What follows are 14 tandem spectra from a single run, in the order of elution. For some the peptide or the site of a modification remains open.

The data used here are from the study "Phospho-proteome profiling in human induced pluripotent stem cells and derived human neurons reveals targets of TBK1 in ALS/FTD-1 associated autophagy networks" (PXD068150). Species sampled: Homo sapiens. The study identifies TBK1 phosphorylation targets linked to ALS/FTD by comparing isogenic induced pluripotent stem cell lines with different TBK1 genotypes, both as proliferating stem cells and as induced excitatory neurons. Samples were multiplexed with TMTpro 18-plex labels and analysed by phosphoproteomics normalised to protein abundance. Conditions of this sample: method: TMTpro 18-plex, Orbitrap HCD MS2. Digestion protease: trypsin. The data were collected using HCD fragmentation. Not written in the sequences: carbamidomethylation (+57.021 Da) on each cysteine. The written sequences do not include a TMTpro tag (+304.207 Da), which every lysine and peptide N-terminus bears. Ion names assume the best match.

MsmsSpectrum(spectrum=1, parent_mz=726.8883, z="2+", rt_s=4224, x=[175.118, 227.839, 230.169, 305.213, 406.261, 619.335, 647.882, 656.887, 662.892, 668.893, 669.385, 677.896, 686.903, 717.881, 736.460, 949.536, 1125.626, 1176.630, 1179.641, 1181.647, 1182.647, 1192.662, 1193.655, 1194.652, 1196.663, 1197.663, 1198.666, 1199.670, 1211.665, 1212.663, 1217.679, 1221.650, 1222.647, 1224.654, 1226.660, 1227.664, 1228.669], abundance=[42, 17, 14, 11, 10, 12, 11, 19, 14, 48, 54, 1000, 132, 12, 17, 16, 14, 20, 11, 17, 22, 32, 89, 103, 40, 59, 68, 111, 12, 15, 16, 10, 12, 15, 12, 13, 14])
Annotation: 175.118 y1 +R | 736.460 y3 +KE | 406.261 b1 +T | 949.536 y6-H3PO4 | 619.335 b4-H3PO4 | 677.896 precursor-H3PO4++ | 717.881 precursor-H2O++ | 305.213 tag ion
Matches:
  TSGS(ph)KER [low, 50%]
  TS(ph)GSKER [low, 45%]
Protein's organism: Homo sapiens

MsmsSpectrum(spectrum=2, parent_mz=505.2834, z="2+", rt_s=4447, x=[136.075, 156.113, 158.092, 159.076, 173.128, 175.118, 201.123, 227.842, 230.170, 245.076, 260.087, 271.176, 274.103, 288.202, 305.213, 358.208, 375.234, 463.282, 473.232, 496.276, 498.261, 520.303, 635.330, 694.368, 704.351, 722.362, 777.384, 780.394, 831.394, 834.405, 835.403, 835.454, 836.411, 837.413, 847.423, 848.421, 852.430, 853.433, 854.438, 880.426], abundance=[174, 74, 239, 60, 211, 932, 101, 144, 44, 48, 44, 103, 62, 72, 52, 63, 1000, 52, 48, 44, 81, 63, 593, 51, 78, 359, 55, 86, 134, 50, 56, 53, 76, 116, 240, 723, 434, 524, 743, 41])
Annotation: 175.118 y1 +R | 288.202 y2 +L | 375.234 y3 +S | 463.282 b2 +GT | 520.303 b3 +G | 635.330 b4 +D | 722.362 b5 +S | 158.092 y1-NH3 | 271.176 y2-NH3 | 358.208 y3-NH3 | 473.232 y4-NH3 | 704.351 b5-H2O | 694.368 a5 | 496.276 precursor-H2O++ | 159.076 int(TG) | 173.128 int(SL-CO) | 201.123 int(SL) | 260.087 int(GDS) | 274.103 int(TGD) | 305.213 tag ion
Matches:
  GTGDSLR [very high, 99%]
Elemental formula: C35[13C]7H73N11[15N]2O15
Cleavages seen: 5 of 6
Protein's organism: Homo sapiens

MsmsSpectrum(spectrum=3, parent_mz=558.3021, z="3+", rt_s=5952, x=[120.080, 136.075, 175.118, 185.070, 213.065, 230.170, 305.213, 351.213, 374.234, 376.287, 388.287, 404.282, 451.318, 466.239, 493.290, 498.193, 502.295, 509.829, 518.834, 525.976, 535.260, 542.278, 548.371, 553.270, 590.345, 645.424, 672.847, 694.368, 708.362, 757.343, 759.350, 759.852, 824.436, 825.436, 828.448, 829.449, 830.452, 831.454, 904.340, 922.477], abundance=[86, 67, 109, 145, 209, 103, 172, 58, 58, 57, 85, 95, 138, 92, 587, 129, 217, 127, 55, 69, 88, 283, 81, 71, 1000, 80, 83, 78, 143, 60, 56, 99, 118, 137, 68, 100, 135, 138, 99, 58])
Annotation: 451.318 y1 +K | 542.278 y6++ | 404.282 b1 +V | 590.345 b3 +AD | 493.290 y6-H3PO4++ | 376.287 a1 | 351.213 int(PPR) | 466.239 int(DPPR) | 305.213 tag ion
Matches:
  VADPPRDS(ph)K [high, 85%]
Elemental formula: C57[13C]14H120N15[15N]4O24P
Cleavages seen: 3 of 8
Protein's organism: Homo sapiens

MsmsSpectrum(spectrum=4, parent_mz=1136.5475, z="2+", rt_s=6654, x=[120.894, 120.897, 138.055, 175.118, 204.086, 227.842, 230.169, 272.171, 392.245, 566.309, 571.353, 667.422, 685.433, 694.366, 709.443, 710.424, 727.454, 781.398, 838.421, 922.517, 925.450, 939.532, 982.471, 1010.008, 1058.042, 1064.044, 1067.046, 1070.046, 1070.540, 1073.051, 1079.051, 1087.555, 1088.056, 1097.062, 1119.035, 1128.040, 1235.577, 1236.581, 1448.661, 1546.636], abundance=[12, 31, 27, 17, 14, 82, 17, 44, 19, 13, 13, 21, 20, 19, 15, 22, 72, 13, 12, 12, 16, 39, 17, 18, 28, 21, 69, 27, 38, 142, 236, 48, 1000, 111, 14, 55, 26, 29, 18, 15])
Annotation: 175.118 y1 +R | 272.171 y2 +P | 727.454 y6 | 939.532 y8 +PD | 392.245 b1 +S | 566.309 b3 +SS | 694.366 b4 +Q | 781.398 b5 +S | 838.421 b6 +G | 925.450 b7 +S | 982.471 b8 +G | 709.443 y6-H2O | 710.424 y6-NH3 | 1235.577 b11-H3PO4 | 1087.555 precursor-H3PO4++ | 1128.040 precursor-NH3++ | 1236.581 b11-H3PO4 iso1
Matches:
  SSSQSGSGPSS(ph)PDSVLRPR [moderate, 80%]
  SSSQSGSGPS(ph)SPDSVLRPR [very low, 20%]
Protein's organism: Homo sapiens

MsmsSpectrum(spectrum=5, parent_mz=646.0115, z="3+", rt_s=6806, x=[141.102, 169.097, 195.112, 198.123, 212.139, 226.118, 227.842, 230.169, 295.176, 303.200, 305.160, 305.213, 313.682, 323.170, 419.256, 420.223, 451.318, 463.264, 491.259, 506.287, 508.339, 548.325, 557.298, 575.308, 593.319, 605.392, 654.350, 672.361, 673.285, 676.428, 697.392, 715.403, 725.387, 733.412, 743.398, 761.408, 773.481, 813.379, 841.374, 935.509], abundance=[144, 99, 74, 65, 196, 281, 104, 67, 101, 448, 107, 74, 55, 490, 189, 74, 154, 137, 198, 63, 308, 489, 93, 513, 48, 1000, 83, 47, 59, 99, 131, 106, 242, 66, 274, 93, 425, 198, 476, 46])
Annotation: 451.318 y1 +K | 508.339 y2 +G | 605.392 y3 +P | 303.200 y3++ | 676.428 y4 +A | 773.481 y5 +P | 548.325 y8++ +PPQ | 419.256 b1 +N | 506.287 b2 +S | 673.285 b3 +S(ph) | 841.374 b5 +PA | 575.308 b3-H3PO4 | 672.361 b4-H3PO4 | 743.398 b5-H3PO4 | 813.379 a5 | 141.102 int(PA-CO) | 169.097 int(PA) | 195.112 int(PP) | 198.123 int(PQ-CO) | 226.118 int(PQ) | 323.170 int(PPQ) | 420.223 int(PPQP) | 491.259 int(PAPPQ) | 305.213 tag ion
Matches:
  NSS(ph)PAPPQPAPGK [very high, 98%]
Elemental formula: C70[13C]14H137N18[15N]4O27P
Cleavages seen: 9 of 12
Protein's organism: Homo sapiens

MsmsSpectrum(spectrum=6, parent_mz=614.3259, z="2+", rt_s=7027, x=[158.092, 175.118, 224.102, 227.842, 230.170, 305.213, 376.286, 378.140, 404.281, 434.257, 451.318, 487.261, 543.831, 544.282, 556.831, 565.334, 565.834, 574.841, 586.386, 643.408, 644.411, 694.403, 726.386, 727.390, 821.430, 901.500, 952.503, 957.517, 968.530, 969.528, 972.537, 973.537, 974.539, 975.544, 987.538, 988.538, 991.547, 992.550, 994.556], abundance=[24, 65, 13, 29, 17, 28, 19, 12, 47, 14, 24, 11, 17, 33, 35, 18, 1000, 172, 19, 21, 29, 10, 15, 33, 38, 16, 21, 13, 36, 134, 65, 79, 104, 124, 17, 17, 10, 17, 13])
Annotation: 175.118 y1 +R | 487.261 y5 | 544.282 y6 +G | 404.281 b1 +V | 158.092 y1-NH3 | 726.386 y8-H3PO4 | 586.386 b3-H3PO4 | 643.408 b4-H3PO4 | 376.286 a1 | 565.334 precursor-H3PO4++ | 305.213 tag ion
Matches:
  VLS(ph)GPGSAR [high, 90%]
Elemental formula: C43[13C]7H88N13[15N]2O18P
Cleavages seen: 4 of 8
Protein's organism: Homo sapiens

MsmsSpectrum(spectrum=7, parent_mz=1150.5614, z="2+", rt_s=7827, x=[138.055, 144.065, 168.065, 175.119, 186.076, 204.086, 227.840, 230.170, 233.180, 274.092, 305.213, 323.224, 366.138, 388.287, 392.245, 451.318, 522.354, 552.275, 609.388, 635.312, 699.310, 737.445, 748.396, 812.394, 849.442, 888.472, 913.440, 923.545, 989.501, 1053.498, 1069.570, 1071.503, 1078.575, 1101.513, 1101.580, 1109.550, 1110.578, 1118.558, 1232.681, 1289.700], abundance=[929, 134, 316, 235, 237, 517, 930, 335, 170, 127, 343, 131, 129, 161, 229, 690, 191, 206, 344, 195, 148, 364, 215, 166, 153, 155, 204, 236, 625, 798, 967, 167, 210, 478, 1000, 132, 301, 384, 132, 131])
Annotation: 451.318 y1 +K | 522.354 y2 +A | 609.388 y3 +S | 737.445 y4 +Q | 923.545 y6 +SV | 392.245 b1 +S | 552.275 b2 +C | 699.310 b3 +M(ox) | 812.394 b4 +L | 913.440 b5 +T | 1232.681 y9-H3PO4 | 1289.700 y10-H3PO4 | 635.312 b3-CH4SO | 748.396 b4-CH4SO | 849.442 b5-CH4SO | 1053.498 b7-H3PO4 | 1101.580 precursor-H3PO4++ | 1118.558 precursor-CH4SO++ | 305.213 tag ion
Matches:
  SCM(ox)LTGT(ph)PESVQSAK [moderate, 80%]
  SCM(ox)LTGTPES(ph)VQSAK [very low, 20%]
Protein's organism: Homo sapiens

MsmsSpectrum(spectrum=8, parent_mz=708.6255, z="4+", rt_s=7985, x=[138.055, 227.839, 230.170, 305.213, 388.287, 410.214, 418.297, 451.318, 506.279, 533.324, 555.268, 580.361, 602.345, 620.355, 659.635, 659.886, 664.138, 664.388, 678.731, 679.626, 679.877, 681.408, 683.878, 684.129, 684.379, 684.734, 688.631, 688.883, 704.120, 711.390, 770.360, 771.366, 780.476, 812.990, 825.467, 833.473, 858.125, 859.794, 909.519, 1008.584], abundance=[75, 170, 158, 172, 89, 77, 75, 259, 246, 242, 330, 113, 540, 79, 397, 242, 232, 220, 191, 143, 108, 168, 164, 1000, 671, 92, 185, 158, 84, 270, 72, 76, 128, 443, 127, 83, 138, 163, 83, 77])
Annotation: 451.318 y1 +K | 580.361 y2 +E | 681.408 y3 +T | 780.476 y4 +V | 909.519 y5 +E | 1008.584 y6 +V | 812.990 y9++ +PSK | 418.297 b1 +L | 533.324 b2 +D | 620.355 b3 +S | 664.388 y3-NH3 | 602.345 b3-H2O | 555.268 b7-H3PO4++ | 684.129 precursor-H3PO4++++ | 704.120 precursor-H2O++++ | 305.213 tag ion | 684.379 precursor-H3PO4++++ iso1
Matches:
  LDSPS(ph)RS(ph)PSKVEVTEK [low, 50%]
  LDS(ph)PSRS(ph)PSKVEVTEK [low, 45%]
Protein's organism: Homo sapiens

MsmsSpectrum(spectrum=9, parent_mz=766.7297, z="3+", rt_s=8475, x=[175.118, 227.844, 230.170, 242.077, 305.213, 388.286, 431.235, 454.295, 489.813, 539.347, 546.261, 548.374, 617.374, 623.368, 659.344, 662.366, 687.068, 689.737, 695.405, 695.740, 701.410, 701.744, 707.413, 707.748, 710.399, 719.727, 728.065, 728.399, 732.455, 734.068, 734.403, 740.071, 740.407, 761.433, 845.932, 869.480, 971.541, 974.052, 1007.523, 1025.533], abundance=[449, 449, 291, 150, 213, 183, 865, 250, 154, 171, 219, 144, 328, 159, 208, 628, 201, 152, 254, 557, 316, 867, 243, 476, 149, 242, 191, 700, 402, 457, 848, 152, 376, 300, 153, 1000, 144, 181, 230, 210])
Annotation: 175.118 y1 +R | 431.235 y3 +QQ | 546.261 y4 +D | 659.344 y5 +L | 869.480 y7 +PL | 1025.533 y9-H3PO4 | 454.295 b3-H3PO4++ | 489.813 b4-H3PO4++ | 539.347 b5-H3PO4++ | 734.068 precursor-H3PO4+++ | 305.213 tag ion | 734.403 precursor-H3PO4+++ iso1
Matches:
  KTS(ph)AVSS(ph)PLLDQQR [moderate, 70%]
  KT(ph)SAVSS(ph)PLLDQQR [very low, 15%]
  KTS(ph)AVS(ph)SPLLDQQR [very low, 10%]
Protein's organism: Homo sapiens

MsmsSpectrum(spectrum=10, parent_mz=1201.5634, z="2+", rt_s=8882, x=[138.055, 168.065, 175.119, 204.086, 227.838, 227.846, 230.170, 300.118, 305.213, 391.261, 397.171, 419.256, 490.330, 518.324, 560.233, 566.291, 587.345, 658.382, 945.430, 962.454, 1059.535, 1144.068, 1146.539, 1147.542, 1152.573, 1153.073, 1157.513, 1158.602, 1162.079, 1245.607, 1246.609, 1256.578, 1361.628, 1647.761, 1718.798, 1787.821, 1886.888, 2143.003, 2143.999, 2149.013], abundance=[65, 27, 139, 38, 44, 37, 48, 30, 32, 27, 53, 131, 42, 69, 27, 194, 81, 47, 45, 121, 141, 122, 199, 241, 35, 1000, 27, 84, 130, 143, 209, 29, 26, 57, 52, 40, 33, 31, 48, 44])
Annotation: 175.119 y1 +R | 566.291 y4 +YVE | 962.454 y8 | 1146.539 y10 +PS | 1245.607 y11 +V | 419.256 b1 +N | 518.324 b2 +V | 1157.513 b8 | 1256.578 b9 +V | 945.430 y8-NH3 | 587.345 b3-H3PO4 | 658.382 b4-H3PO4 | 1059.535 b8-H3PO4 | 1158.602 b9-H3PO4 | 391.261 a1 | 490.330 a2 | 1152.573 precursor-H3PO4++ | 300.118 int(PSD) | 397.171 int(PPSD) | 560.233 int(PPSDY) | 305.213 tag ion | 1147.542 y10 iso1 | 1246.609 y11 iso1
Matches:
  NVS(ph)AGTQDVPSPPSDYVER [high, 95%]
  NVSAGT(ph)QDVPSPPSDYVER [very low, 5%]
Elemental formula: C93[13C]7H158N25[15N]2O39P
Cleavages seen: 7 of 18
Protein's organism: Homo sapiens

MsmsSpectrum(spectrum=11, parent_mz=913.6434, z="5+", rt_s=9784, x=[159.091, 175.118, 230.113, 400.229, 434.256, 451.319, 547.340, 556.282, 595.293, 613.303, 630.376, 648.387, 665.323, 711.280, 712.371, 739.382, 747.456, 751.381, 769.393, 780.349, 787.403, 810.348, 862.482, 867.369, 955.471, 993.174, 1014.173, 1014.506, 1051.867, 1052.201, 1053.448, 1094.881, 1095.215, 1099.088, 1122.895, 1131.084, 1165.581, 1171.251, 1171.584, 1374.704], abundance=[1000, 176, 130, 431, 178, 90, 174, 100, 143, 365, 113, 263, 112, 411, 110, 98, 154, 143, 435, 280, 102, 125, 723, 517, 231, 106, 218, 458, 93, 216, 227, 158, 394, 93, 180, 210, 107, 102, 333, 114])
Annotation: 175.118 y1 +R | 400.229 y3 +PQ | 711.280 y6 +GSS(ph) | 810.348 y7 +V | 867.369 y8 +G | 1053.448 y9 +W | 434.256 b1 +E | 547.340 b2 +L | 648.387 b3 +T | 747.456 b4 +V | 862.482 b5 +D | 1374.704 b11 | 1131.084 b18++ | 1014.173 b25+++ | 1051.867 b26+++ +L | 1094.881 b27+++ +E | 1171.251 b29+++ +TQ | 556.282 y5-H3PO4 | 613.303 y6-H3PO4 | 712.371 y7-H3PO4 | 769.393 y8-H3PO4 | 955.471 y9-H3PO4 | 630.376 b3-H2O | 230.113 int(TQ) | 665.323 int(PPNQID) | 159.091 W immonium | 1014.506 b25+++ iso1 | 1052.201 b26+++ iso1 | 1095.215 b27+++ iso1 | 1171.584 b29+++ iso1
Matches:
  ELTVDPTAAGDVRPIM(ox)HHPPNQIDDLETQWGVGSS(ph)PQR [moderate, 75%]
  ELTVDPTAAGDVRPIM(ox)HHPPNQIDDLETQWGVGS(ph)SPQR [very low, 15%]
Protein's organism: Homo sapiens

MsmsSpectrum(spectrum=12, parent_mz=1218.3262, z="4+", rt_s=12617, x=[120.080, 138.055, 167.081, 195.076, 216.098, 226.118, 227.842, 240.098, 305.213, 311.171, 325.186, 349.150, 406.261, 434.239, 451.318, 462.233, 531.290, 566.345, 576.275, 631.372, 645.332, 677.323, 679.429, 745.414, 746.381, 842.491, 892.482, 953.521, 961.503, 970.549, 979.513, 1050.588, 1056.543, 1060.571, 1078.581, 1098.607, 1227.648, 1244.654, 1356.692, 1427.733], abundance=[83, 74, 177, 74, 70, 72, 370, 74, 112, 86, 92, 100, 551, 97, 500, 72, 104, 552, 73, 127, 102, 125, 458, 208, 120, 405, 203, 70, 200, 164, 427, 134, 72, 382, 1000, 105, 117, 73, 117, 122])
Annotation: 451.318 y1 +K | 566.345 y2 +D | 679.429 y3 +L | 842.491 y4 +Y | 970.549 y5 +Q | 1098.607 y6 +Q | 1227.648 y7 +E | 1356.692 y8 +E | 1427.733 y9 +A | 406.261 b1 +T | 631.372 b3 +PQ | 745.414 b4 +N | 892.482 b5 +F | 979.513 b6 +S | 1078.581 b7 +V | 953.521 y5-NH3 | 961.503 b6-H2O | 1060.571 b7-H2O | 1244.654 b9-H3PO4 | 1050.588 a7 | 216.098 int(NT) | 226.118 int(PQ) | 311.171 int(PVN) | 325.186 int(PLN) | 349.150 int(NFS) | 120.080 F immonium | 305.213 tag ion
Matches:
  TPQNFSVPS(ph)PGPLNTPVNPSSVM(ox)S(ph)PAGSSQAEEQQYLDK [very low, 25%]
  TPQNFSVPS(ph)PGPLNT(ph)PVNPSSVM(ox)SPAGSSQAEEQQYLDK [very low, 15%]
  TPQNFSVPSPGPLNT(ph)PVNPSSVM(ox)S(ph)PAGSSQAEEQQYLDK [very low, 5%]
  TPQNFSVPS(ph)PGPLNTPVNPSSVM(ox)SPAGS(ph)SQAEEQQYLDK [very low, 5%]

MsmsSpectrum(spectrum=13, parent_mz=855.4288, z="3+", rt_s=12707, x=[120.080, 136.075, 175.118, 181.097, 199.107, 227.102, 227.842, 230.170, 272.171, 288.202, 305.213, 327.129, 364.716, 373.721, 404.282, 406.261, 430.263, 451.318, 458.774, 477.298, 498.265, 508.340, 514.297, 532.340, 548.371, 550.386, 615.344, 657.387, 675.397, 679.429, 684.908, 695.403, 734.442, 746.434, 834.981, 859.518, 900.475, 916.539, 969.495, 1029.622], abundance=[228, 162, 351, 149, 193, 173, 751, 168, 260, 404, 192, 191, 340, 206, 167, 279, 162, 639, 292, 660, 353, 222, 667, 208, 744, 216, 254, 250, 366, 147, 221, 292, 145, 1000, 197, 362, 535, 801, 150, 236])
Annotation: 175.118 y1 +R | 288.202 y2 +L | 514.297 y4 +PE | 615.344 y5 +T | 900.475 y8 +PTS | 406.261 b1 +T | 477.298 b2 +A | 675.397 b4 +PT | 746.434 b5 +A | 859.518 b6 +L | 916.539 b7 +G | 1029.622 b8 +I | 969.495 y9-H3PO4 | 657.387 b4-H2O | 181.097 int(PT-H2O) | 199.107 int(PT) | 227.102 int(PE) | 305.213 tag ion
Matches:
  TAPTALGITLS(ph)SS(ph)PTSTPELR [very low, 30%]
  TAPTALGITLSS(ph)S(ph)PTSTPELR [very low, 30%]
  TAPTALGIT(ph)LSSS(ph)PTSTPELR [very low, 25%]
Protein's organism: Homo sapiens

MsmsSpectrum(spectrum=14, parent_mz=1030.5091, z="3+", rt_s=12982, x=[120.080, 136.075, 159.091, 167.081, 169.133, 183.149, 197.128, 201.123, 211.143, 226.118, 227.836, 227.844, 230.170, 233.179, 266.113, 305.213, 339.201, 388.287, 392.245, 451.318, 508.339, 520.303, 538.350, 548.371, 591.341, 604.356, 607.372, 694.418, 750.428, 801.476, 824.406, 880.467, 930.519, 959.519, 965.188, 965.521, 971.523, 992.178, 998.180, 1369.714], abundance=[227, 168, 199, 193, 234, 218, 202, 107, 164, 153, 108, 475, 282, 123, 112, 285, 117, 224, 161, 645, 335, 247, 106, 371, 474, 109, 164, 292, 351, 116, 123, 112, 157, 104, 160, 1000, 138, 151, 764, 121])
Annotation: 451.318 y1 +K | 392.245 b1 +S | 520.303 b2 +Q | 591.341 b3 +A | 801.476 b5 +PL | 930.519 b6 +E | 604.356 y8-H3PO4++ | 120.080 F immonium | 305.213 tag ion
Matches:
  SQAPLES(ph)SLDSLGDVFLDS(ph)GRK [low, 40%]
  SQAPLESS(ph)LDSLGDVFLDS(ph)GRK [very low, 25%]
  SQAPLESSLDS(ph)LGDVFLDS(ph)GRK [very low, 10%]